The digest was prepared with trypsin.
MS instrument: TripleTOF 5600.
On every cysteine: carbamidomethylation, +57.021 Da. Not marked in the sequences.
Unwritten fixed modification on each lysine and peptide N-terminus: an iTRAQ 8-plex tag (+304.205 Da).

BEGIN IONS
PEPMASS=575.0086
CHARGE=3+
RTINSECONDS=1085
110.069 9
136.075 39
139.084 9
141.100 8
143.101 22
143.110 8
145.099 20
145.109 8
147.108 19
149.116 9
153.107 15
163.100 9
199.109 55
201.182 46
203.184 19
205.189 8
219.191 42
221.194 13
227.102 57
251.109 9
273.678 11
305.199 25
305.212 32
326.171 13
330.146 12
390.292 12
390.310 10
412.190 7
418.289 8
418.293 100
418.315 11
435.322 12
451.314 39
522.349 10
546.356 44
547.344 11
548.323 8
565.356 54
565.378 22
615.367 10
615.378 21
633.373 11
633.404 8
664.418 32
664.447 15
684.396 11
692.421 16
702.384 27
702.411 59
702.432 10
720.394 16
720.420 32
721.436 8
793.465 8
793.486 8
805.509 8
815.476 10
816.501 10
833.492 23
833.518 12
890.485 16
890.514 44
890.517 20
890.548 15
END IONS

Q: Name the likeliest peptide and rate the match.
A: LQSSLPEVNK
Probability: 99%
Other candidates: none close

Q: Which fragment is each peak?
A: {"y1+ +K": 451.314, "y2+ +N": 565.356, "y3+ +V": 664.418, "y4+ +E": 793.465, "y5+ +P": 890.517, "b1+ +L": 418.293, "b2+ +Q": 546.356, "b5+ +SSL": 833.492, "y2-H2O+": 547.344, "b3-H2O+": 615.367, "int(PEV)": 326.171, "tag ion": 305.212}